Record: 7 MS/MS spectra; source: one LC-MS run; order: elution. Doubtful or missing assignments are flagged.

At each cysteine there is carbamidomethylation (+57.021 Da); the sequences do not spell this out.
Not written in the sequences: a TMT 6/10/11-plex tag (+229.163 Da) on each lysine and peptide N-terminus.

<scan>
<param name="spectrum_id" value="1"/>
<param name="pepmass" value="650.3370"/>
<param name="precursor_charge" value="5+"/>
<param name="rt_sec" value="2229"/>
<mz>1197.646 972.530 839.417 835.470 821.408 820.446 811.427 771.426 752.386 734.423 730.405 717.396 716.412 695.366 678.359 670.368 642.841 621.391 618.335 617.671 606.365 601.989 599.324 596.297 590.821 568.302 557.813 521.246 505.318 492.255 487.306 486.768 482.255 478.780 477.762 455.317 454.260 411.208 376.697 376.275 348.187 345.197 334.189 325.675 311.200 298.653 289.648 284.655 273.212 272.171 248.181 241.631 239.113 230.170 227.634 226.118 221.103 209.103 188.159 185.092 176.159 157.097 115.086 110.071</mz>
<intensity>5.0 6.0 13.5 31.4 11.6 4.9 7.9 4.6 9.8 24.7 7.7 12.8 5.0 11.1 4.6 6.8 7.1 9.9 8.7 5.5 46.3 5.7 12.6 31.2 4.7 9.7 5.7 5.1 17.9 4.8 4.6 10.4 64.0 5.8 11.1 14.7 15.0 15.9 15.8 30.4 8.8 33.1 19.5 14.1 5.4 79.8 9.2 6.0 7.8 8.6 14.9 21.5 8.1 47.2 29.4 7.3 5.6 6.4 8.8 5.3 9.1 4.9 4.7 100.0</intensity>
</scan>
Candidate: DHNVGS[Phospho]PPKSPTHASPQHTQTEK
P(correct): 0.50
Not ruled out: DHNVGSPPKS[Phospho]PTHASPQHTQTEK (prob. 0.50)
Positional isomers that this scan does not fully resolve.
Organism: Homo sapiens
Observed mass: 3246.649 Da
Explained peaks for the first candidate:
- 110.071: imm H
- 157.097: int. VG
- 185.092: int. SP
- 209.103: int. HA
- 221.103: int. TH-H2O
- 226.118: int. PQ
- 230.170: tag ion
- 239.113: int. TH
- 241.631: b2²⁺
- 289.648: b3-H2O²⁺
- 298.653: b3²⁺
- 345.197: b1
- 348.187: b4²⁺
- 376.275: y1
- 376.697: b5²⁺
- 411.208: b6-H3PO4²⁺
- 454.260: a2
- 455.317: int. PK
- 477.762: y6-H2O²⁺
- 482.255: b2
- 486.768: y6²⁺
- 487.306: y2-H2O
- 505.318: y2
- 568.302: a3
- 596.297: b3
- 599.324: y8²⁺
- 606.365: y3
- 642.841: y9²⁺
- 678.359: y10²⁺
- 695.366: b4
- 716.412: y4-H2O
- 717.396: y4-NH3
- 730.405: b10-H3PO4²⁺
- 734.423: y4
- 752.386: b5
- 821.408: b6-H3PO4
- 835.470: y5
- 972.530: y6
- 1197.646: y8

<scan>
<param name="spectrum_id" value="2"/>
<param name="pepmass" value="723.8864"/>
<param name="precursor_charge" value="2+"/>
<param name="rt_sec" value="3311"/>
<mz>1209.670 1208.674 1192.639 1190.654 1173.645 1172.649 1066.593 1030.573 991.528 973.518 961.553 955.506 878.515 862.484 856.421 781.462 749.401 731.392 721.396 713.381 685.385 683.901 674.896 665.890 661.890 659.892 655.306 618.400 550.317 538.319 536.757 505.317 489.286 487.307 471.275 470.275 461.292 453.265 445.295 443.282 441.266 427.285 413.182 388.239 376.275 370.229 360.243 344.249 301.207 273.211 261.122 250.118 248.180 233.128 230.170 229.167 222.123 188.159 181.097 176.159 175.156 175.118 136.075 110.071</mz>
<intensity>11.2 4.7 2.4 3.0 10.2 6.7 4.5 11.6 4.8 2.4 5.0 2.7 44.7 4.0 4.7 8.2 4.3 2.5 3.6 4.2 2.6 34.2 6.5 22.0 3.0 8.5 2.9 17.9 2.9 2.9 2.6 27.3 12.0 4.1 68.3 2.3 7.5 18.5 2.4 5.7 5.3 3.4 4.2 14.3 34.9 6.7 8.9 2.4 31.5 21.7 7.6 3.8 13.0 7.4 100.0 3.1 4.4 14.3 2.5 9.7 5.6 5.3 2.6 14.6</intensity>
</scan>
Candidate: AST[Phospho]PYIEK
P(correct): 0.99
Not ruled out: none found
Intensity explained: 58%
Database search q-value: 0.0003
Organism: Homo sapiens
Observed mass: 1445.758 Da
Explained peaks:
- 136.075: imm Y
- 230.170: tag ion
- 233.128: int. PY-CO
- 261.122: int. PY
- 273.211: a1
- 301.207: b1
- 360.243: a2
- 370.229: b2-H2O
- 376.275: y1
- 388.239: b2
- 471.275: b3-H3PO4
- 487.307: y2-H2O
- 505.317: y2
- 618.400: y3
- 674.896: precursor-H3PO4²⁺
- 731.392: b5-H3PO4
- 781.462: y4
- 878.515: y5
- 961.553: y6-H3PO4
- 973.518: b7-H3PO4

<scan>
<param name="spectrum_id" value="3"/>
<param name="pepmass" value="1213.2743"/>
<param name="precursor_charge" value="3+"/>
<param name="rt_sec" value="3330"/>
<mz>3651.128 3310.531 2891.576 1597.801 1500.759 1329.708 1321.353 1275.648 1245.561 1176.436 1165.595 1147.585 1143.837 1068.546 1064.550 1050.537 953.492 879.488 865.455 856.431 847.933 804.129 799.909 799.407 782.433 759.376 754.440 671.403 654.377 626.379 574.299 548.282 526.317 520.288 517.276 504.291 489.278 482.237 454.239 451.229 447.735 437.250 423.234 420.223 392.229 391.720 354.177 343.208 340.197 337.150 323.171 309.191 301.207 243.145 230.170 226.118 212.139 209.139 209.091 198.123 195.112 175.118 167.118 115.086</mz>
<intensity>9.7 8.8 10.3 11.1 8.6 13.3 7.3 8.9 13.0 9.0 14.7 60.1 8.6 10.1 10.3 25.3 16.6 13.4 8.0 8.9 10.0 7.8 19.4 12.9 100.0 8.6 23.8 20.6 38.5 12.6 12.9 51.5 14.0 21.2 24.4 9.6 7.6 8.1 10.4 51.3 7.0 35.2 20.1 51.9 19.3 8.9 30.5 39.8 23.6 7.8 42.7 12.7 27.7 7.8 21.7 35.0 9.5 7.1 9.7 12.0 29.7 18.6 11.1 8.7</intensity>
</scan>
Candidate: APQQQPPPQQPPPPQPPPQQPPPPPSYS[Phospho]PAR
P(correct): 0.85
Not ruled out: APQQQPPPQQPPPPQPPPQQPPPPPS[Phospho]YSPAR (prob. 0.15)
Positional isomers that this scan does not fully resolve.
Intensity explained: 63%
Organism: Homo sapiens
Observed mass: 3636.801 Da
Explained peaks for the first candidate:
- 175.118: y1
- 230.170: tag ion
- 301.207: b1
- 323.171: int. QPP
- 343.208: y3
- 354.177: int. PQQ
- 420.223: int. QPPP
- 451.229: int. QQPP
- 482.237: int. PQQQ
- 517.276: int. PPPPQ
- 526.317: b3
- 548.282: int. PPPQQ
- 574.299: y11-H3PO4²⁺
- 626.379: a4
- 654.377: b4
- 754.440: a5
- 759.376: y7-H3PO4
- 782.433: b5
- 799.407: y15-H3PO4²⁺
- 799.909: y15-H3PO4²⁺ M+1
- 847.933: y16-H3PO4²⁺
- 856.431: y8-H3PO4
- 879.488: b6
- 1050.537: y10-H3PO4
- 1147.585: y11-H3PO4
- 1245.561: y11
- 1275.648: y12-H3PO4
- 1329.708: b10
- 1500.759: y14-H3PO4
- 1597.801: y15-H3PO4

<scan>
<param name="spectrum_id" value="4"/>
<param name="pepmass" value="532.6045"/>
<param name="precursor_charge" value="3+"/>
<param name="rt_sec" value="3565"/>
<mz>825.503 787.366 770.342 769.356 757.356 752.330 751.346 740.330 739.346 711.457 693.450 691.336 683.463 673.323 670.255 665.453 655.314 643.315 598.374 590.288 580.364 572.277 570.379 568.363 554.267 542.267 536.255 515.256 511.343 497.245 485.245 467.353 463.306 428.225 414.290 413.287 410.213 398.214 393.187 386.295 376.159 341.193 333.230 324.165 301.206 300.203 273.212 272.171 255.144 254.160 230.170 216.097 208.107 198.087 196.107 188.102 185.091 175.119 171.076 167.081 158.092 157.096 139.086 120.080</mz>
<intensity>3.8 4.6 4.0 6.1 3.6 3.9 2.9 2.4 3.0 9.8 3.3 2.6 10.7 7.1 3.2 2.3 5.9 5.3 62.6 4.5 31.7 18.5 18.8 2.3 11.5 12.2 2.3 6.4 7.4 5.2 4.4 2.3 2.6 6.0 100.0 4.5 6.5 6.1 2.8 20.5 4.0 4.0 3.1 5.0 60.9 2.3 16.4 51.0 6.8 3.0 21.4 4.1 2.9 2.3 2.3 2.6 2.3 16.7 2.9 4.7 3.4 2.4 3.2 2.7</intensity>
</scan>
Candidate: ALPSLNTGSSS[Phospho]PR
P(correct): 0.98
Not ruled out: none found
Intensity explained: 79%
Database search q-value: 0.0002
Organism: Homo sapiens
Observed mass: 1594.792 Da
Explained peaks:
- 157.096: int. PS-CO
- 158.092: y1-NH3
- 167.081: int. PS-H2O
- 175.119: y1
- 185.091: int. PS
- 188.102: int. NT-CO
- 198.087: int. NT-H2O
- 216.097: int. NT
- 230.170: tag ion
- 254.160: y2-H2O
- 255.144: y2-NH3
- 272.171: y2
- 273.212: a1
- 301.206: b1
- 341.193: y3-H3PO4
- 386.295: a2
- 414.290: b2
- 428.225: y4-H3PO4
- 511.343: b3
- 515.256: y5-H3PO4
- 570.379: a4
- 572.277: y6-H3PO4
- 580.364: b4-H2O
- 598.374: b4
- 670.255: y6
- 673.323: y7-H3PO4
- 683.463: a5
- 693.450: b5-H2O
- 711.457: b5
- 787.366: y8-H3PO4
- 825.503: b6

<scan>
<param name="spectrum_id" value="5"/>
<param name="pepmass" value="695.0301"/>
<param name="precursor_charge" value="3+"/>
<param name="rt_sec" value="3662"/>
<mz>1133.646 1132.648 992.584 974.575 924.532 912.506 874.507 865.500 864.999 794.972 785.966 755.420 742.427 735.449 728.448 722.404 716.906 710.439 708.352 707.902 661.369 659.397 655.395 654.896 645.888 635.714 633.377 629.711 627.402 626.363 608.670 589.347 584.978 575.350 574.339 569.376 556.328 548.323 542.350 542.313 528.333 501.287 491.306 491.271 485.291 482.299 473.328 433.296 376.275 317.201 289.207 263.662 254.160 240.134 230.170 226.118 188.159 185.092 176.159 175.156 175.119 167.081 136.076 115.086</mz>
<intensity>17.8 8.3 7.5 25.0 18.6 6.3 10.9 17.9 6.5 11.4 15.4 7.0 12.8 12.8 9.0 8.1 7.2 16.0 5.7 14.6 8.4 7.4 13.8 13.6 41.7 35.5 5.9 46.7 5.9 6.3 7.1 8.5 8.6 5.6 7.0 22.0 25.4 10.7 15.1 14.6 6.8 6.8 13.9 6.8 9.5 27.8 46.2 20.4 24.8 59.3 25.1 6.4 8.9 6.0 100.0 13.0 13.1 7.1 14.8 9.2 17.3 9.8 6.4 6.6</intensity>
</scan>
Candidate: SPQLSLS[Phospho]PRPAS[Phospho]PK
P(correct): 0.98
Not ruled out: none found
Intensity explained: 39%
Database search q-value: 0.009
Organism: Homo sapiens
Observed mass: 2082.068 Da
Explained peaks:
- 230.170: tag ion
- 289.207: a1
- 317.201: b1
- 376.275: y1
- 473.328: y2
- 482.299: y7-H3PO4²⁺
- 542.313: b3
- 542.350: y3-H3PO4
- 589.347: b9-H3PO4²⁺
- 627.402: a4
- 655.395: b4
- 710.439: y5-H3PO4
- 722.404: y11-H3PO4²⁺
- 742.427: b5
- 924.532: b7-H3PO4

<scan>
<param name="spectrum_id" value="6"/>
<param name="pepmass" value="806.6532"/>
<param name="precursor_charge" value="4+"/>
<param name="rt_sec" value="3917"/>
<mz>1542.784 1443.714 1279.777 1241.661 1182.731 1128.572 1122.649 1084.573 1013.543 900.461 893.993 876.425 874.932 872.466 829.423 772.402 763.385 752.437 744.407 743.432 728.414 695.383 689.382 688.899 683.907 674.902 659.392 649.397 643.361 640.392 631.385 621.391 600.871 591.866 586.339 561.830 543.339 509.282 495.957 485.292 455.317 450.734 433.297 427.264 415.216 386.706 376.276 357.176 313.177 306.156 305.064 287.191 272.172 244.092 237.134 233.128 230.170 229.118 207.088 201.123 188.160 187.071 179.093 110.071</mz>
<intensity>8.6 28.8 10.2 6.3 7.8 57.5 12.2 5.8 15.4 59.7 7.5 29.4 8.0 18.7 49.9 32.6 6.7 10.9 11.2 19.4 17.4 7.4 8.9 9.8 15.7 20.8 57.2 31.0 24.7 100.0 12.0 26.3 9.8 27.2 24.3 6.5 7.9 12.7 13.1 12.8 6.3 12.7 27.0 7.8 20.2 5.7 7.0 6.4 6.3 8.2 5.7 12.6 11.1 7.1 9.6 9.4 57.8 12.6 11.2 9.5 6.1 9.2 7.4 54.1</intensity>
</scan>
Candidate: GPTTGEGALDLSDVHS[Phospho]PPKS[Phospho]PEGK
P(correct): 0.60
Not ruled out: GPTTGEGALDLS[Phospho]DVHSPPKS[Phospho]PEGK (prob. 0.40)
Positional isomers that this scan does not fully resolve.
Organism: Homo sapiens
Observed mass: 3222.584 Da
Explained peaks for the first candidate:
- 110.071: imm H
- 187.071: int. GE
- 201.123: int. LS
- 229.118: int. LD
- 230.170: tag ion
- 237.134: int. VH
- 244.092: int. GEG
- 287.191: b1
- 305.064: int. HS[Phospho]
- 357.176: int. PTTG
- 376.276: y1
- 415.216: int. LSDV
- 433.297: y2
- 455.317: int. PK
- 485.292: b3
- 543.339: y6-H3PO4²⁺
- 586.339: b4
- 591.866: y7-H3PO4²⁺
- 640.392: y8-H3PO4²⁺
- 643.361: b5
- 659.392: y4
- 689.382: y8²⁺
- 728.414: y5-H3PO4
- 744.407: a6
- 772.402: b6
- 829.423: b7
- 872.466: a8
- 874.932: b16-H3PO4²⁺
- 900.461: b8
- 1013.543: b9
- 1128.572: b10
- 1182.731: y7-H3PO4
- 1241.661: b11
- 1279.777: y8-H3PO4
- 1443.714: b13
- 1542.784: b14

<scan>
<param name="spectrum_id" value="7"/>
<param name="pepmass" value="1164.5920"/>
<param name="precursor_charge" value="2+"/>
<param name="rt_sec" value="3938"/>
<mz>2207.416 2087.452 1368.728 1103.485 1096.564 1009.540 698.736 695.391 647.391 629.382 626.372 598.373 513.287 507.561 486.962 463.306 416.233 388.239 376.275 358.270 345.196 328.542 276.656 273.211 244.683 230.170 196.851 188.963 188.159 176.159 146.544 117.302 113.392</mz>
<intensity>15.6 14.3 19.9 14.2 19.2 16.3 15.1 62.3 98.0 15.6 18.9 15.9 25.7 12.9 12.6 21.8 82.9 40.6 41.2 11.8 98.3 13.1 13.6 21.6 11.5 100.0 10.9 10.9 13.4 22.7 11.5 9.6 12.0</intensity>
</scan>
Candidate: DAPIS[Phospho]PASIASSSSTPSSK
P(correct): 0.95
Not ruled out: none found
Intensity explained: 71%
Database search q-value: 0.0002
Organism: Homo sapiens
Observed mass: 2327.169 Da
Explained peaks:
- 230.170: tag ion
- 345.196: b1
- 376.275: y1
- 388.239: a2
- 416.233: b2
- 463.306: y2
- 513.287: b3
- 598.373: a4
- 626.372: b4
- 629.382: y4-H2O
- 647.391: y4
- 695.391: b5-H3PO4
- 1009.540: y8
- 1096.564: y9

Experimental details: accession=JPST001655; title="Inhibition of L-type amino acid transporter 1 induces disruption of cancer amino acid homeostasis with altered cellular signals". Organism of origin: Homo sapiens. Sample conditions: material: biliary tract cancer cells; strain: KKU-100; time: 30 min; extract: Fe(III)-IMAC phosphopeptide enrichment. Enzyme used for proteolysis: trypsin. Acquisition instrument: Q Exactive.